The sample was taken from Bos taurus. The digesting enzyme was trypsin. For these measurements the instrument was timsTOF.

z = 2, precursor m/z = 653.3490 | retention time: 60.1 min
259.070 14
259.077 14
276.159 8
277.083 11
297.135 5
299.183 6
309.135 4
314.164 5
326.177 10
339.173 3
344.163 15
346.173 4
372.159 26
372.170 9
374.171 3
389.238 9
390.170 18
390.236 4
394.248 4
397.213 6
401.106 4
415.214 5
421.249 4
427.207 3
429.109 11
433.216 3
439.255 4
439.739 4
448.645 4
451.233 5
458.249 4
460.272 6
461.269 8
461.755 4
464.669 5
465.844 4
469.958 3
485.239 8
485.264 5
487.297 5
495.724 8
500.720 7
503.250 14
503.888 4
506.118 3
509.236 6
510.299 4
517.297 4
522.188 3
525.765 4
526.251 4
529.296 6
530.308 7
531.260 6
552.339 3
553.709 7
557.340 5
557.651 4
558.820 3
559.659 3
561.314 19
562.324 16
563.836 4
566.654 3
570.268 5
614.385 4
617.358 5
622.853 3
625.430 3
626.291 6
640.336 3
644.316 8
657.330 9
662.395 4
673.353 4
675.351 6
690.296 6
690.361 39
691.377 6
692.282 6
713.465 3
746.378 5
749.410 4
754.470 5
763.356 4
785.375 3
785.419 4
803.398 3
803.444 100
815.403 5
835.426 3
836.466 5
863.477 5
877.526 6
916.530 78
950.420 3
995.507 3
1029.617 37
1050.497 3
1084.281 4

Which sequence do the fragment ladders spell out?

The precursor is at m/z 653.3490, its charge is 2+, and its neutral mass is 1304.683 Da.

Reading from the C-terminal end, the y series starts at water plus a proton (19.018):
y2 276.159: +257.141 = possibly E + K, or R + T (order not shown)
y3 389.238: +113.079 = L/I
y4 460.272: +71.034 = A
y5 561.314: +101.042 = T
y6 690.361: +129.047 = E
y7 803.444: +113.083 = L/I
y8 916.530: +113.086 = L/I
y9 1029.617: +113.087 = L/I
Step from the final y ion to the whole peptide (MH+): 276.07 = possibly E + M(+15.99) (order not shown)

The b series goes from the N-terminus, and its starting value is a proton (1.007):
b2 277.083: +276.076 = possibly E + M(+15.99) (order not shown)
b3 390.170: +113.087 = L/I
b4 503.250: +113.080 = L/I

The steps fix (276.076 Da)LLLETAL(257.141 Da), where a mass stands for residues that they leave open. I and L are not distinguished.

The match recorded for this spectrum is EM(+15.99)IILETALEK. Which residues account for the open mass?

- EM(+15.99): calculated 276.078, observed 276.076
- EK: calculated 257.138, observed 257.141
Whole peptide: calculated 1304.690 Da, measured 1304.683.

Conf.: 0.99
Fragment matches:
  803.444 y_7
  916.530 y_8
  690.361 y_6
  1029.617 y_9
  372.159 b_3-H2O
  561.314 y_5
  390.170 b_3
  259.077 b_2-H2O
  503.250 b_4
  277.083 b_2
  389.238 y_3
  485.239 b_4-H2O
  276.159 y_2
  460.272 y_4
  415.214 int(LETA)
  439.255 b_4-CH4SO
  552.339 b_5-CH4SO